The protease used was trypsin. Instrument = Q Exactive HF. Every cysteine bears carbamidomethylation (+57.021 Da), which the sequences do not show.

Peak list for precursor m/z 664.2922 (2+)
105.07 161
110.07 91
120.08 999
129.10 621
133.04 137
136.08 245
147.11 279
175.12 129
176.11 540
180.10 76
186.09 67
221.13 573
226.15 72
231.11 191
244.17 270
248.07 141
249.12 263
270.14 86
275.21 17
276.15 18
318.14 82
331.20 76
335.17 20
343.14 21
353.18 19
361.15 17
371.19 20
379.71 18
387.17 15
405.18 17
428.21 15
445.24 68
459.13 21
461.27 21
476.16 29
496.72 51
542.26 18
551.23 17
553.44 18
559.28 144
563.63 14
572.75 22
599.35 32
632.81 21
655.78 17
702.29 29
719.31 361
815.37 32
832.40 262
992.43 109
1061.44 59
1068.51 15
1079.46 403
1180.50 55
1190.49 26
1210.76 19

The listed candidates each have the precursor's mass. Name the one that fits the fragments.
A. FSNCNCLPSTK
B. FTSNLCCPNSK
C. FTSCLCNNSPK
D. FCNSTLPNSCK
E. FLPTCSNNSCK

Option C. The b and y ion matches total 3 for A, 7 for B, 12 for C, 2 for D and 2 for E.

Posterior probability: 0.99
Fragment assignments:
147.11  y1
244.17  y2
331.20  y3
445.24  y4
559.28  y5
719.31  y6
832.40  y7
992.43  y8
496.72  y8^2
1079.46  y9
1180.50  y10
249.12  b2
129.10  y1-H2O
226.15  y2-H2O
428.21  y4-NH3
542.26  y5-NH3
702.29  y6-NH3
815.37  y7-NH3
1061.44  y9-H2O
231.11  b2-H2O
318.14  b3-H2O
221.13  a2
655.78  parent-NH3^2
248.07  internal SC
343.14  internal SCL-H2O
361.15  internal SCL
476.16  internal CNNS
120.08  Imm-F
133.04  Imm-C(cam)